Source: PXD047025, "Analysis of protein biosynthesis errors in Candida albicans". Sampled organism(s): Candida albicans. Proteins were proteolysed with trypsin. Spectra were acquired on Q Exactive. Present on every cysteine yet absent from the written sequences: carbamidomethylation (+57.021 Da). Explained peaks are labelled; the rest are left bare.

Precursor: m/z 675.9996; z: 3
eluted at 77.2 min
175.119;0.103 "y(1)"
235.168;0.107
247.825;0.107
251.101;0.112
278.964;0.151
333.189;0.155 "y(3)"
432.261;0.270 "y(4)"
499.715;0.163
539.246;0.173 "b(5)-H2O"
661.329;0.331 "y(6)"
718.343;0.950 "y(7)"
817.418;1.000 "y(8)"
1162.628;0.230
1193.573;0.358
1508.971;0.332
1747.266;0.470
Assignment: ENALEYIGGYVVGNDVSAR 0.90
Chemical formula: C88H136N24O31; Precursor mass error: -1.7 ppm; Intensity explained: 59%; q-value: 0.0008; Protein match: Fumarylacetoacetase-like C-terminal domain-containing protein (CAALFM_C207980WA, A0A1D8PI10); Protein positions: 148-166; Residues whose order the peaks leave open: E1-V11, N14-D15, S17-A18